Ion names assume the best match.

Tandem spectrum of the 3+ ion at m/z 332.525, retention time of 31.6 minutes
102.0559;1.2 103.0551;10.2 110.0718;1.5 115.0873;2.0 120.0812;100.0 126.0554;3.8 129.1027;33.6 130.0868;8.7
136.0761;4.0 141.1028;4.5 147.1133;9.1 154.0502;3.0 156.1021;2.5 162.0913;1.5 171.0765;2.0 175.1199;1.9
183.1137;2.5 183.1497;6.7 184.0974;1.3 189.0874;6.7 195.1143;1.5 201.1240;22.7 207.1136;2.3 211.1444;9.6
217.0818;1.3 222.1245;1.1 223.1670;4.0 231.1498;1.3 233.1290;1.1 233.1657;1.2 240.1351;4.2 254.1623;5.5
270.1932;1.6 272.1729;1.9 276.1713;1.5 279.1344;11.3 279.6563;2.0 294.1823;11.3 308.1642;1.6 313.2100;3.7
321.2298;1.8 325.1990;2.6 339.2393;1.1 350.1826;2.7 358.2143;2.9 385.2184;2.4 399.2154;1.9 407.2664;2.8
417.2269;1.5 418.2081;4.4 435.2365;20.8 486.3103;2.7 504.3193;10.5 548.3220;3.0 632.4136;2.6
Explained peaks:
y1 +K 147.1133
y2 +F 294.1823
y3 +L 407.2664
y4 +P 504.3193
y5 +K 632.4136
y1-H2O 129.1027
y1-NH3 130.0868
y2-H2O 276.1713
y4-H2O 486.3103
a2 207.1136
int(PL-CO) 183.1497
int(SE-CO) 189.0874
int(PL) 211.1444
int(SE) 217.0818
int(KPL) 339.2393
int(PLF) 358.2143
imm. E 102.0559
imm. F 120.0812
Possible identities:
  FSEKPLFK 99%
Theoretical neutral mass: 994.5488 Da
Explained intensity: 59%
Bond coverage: 5 of 7
Measured neutral mass: 994.553 Da

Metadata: Sample details: material: cell pellet. Digestion was done with trypsin. MS used: Q Exactive.